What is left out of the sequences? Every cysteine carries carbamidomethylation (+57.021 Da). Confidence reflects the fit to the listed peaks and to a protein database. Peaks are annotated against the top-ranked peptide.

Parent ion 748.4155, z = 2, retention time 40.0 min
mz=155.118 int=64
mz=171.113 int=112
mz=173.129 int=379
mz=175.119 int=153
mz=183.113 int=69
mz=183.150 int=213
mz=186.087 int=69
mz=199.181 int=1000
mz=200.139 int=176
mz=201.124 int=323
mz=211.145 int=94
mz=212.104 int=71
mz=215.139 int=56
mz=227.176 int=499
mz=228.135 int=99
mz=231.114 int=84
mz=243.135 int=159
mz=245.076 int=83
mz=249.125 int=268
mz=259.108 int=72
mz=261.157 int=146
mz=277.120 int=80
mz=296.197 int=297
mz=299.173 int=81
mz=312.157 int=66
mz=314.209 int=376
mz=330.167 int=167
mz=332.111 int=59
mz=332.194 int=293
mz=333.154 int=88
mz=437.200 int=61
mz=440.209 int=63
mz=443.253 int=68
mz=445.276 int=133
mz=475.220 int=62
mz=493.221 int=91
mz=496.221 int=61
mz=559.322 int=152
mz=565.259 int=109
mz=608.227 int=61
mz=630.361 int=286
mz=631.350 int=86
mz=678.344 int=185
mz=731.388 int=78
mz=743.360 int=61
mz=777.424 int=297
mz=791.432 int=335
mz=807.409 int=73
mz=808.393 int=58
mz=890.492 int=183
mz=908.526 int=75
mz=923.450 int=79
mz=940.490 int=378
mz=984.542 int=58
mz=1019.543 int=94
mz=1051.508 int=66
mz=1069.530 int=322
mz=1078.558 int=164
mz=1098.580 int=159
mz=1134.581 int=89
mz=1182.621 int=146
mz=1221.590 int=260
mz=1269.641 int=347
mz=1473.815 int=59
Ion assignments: 261.16 = y2 +NK | 332.19 = y3 +A | 445.28 = y4 +I | 559.32 = y5 +N | 630.36 = y6 +A | 777.42 = y7 +F | 940.49 = y8 +Y | 1069.53 = y9 +E | 1182.62 = y10 +L | 1269.64 = y11 +S | 227.18 = b2 +LL | 314.21 = b3 +S | 296.20 = b3-H2O | 199.18 = a2 | 173.13 = int LS-CO | 183.11 = int LS-H2O | 186.09 = int AN | 200.14 = int NI-CO | 201.12 = int LS | 215.14 = int LE-CO | 228.14 = int NI | 243.14 = int LE | 299.17 = int ANI | 312.16 = int SLE-H2O | 330.17 = int SLE | 333.15 = int FAN | 443.25 = int LSLE | 496.22 = int YFAN
First choice: LLSLEYFANIANK
Conf.: 99%
Could also be: n/a
PTMs: none
Error: +5.5 ppm
Bonds covered: 10 of 12
Likely also present: EFSDEVLLQMMR (2+, m/z 749.36): 175.12 = y1 | 277.12 = b2 | 437.20 = y3 | 565.26 = y4 | 678.34 = y5 | 791.43 = y6 | 890.49 = y7 | 1019.54 = y8

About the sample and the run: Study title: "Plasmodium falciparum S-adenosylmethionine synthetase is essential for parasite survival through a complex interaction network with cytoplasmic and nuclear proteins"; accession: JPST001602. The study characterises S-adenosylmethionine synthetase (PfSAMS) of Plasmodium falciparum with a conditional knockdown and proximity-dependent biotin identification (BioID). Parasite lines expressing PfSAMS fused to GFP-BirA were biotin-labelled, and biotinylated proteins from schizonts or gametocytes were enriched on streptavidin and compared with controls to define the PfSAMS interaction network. Recorded for this sample: organism: Plasmodium falciparum; strain: NF54; extract: streptavidin pull-down of biotinylated proteins; method: nanoLC-MS/MS Orbitrap Exploris 480 DDA positive mode. Proteolysis was carried out with trypsin. Which fragmentation method? HCD.